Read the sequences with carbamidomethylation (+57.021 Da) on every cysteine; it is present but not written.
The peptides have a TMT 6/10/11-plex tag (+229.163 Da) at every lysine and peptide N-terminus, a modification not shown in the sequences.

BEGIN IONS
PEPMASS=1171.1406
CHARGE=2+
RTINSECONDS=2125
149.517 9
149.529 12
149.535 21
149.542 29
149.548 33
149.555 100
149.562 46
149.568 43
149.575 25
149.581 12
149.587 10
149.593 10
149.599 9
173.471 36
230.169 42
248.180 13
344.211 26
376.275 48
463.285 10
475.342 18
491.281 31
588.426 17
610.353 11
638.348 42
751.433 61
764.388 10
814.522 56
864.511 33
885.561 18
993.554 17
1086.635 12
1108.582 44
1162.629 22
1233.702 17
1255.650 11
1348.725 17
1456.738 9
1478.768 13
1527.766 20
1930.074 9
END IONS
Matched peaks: 376.275 is y1 +K, 475.342 is y2 +V, 588.426 is y3 +L, 814.522 is y5 +PE, 885.561 is y6 +A, 1086.635 is y8 +SN, 1233.702 is y9 +F, 1348.725 is y10 +D, 344.211 is b1 +N, 491.281 is b2 +F, 638.348 is b3 +F, 751.433 is b4 +L, 864.511 is b5 +L, 993.554 is b6 +E, 1108.582 is b7 +D, 1255.650 is b8 +F, 1456.738 is b10 +SN, 1527.766 is b11 +A, 463.285 is a2, 610.353 is a3, 1162.629 is parent-NH3^2+, 230.169 is intact tag
Peptide call: NFFLLEDFSNAPELVK
Confidence: secure
Not ruled out: none found
Chemical formula: C105[13C]8H171N21[15N]2O30
Calculated monoisotopic mass: 2340.2771 Da
Error: -4.5 ppm
Bond coverage: 13 of 15
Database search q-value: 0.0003
From protein: Ubiquitin thiolesterase-like protein (CTHT_0065550, G0SG97)
Measured neutral mass: 2340.267 Da
Order not shown by the fragments: S9-N10, P12-E13

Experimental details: Sample: Thermochaetoides thermophila. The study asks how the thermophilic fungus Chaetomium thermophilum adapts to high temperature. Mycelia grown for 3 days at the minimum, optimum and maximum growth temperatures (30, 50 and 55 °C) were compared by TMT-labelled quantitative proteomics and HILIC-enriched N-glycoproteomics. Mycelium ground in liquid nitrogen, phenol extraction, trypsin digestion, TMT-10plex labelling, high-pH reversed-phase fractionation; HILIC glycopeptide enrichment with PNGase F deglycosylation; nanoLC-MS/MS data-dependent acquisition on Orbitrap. Protein cleavage by trypsin. Acquired on Q Exactive Plus with HCD.